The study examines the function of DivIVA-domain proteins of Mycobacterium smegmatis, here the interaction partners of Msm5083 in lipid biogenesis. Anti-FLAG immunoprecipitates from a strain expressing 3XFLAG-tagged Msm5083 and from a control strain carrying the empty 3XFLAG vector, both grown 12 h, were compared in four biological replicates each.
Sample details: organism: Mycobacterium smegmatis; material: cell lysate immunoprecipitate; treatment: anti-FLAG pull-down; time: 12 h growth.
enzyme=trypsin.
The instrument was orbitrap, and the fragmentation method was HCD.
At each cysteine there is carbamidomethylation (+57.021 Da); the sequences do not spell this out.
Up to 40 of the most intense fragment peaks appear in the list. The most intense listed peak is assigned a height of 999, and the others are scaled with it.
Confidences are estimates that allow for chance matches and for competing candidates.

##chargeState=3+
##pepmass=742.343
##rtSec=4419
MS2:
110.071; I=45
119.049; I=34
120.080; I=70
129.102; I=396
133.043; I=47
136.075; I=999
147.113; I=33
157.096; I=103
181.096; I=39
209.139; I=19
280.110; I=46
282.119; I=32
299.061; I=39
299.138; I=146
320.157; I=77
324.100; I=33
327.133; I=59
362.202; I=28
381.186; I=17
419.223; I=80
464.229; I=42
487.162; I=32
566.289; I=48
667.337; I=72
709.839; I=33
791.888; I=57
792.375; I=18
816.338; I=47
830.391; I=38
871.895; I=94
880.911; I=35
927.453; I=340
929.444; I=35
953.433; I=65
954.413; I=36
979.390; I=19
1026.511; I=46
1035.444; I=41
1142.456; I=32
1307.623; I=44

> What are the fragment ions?
y1 +K at 147.113 | y4 +GGT at 362.202 | y5 +G at 419.223 | y6 +F at 566.289 | y7 +T at 667.337 | y8 +Y at 830.391 | y9 +P at 927.453 | y9++ at 464.229 | y10 +V at 1026.511 | y13 +GSH at 1307.623 | y15++ +FQ at 791.888 | y16++ +C at 871.895 | y17++ +Y at 953.433 | b2 +GV at 157.096 | b3 +Y at 320.157 | y14-NH3++ at 709.839 | a2 at 129.102 | int. GSH at 282.119 | int. YY-CO at 299.138 | int. YC at 324.100 | int. YY at 327.133 | int. GSHV at 381.186 | int. YYC at 487.162 | imm(H) at 110.071 | imm(F) at 120.080 | imm(C(cam)) at 133.043 | imm(Y) at 136.075

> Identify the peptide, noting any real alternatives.
GVYYCFQGSHVPYTFGGGTK (very high, 99%)

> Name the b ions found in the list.
b2 and b3.

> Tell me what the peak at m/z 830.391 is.
The ion at m/z 830.391 is y8, corresponding to the last 8 residues (YTFGGGTK), charge 1+.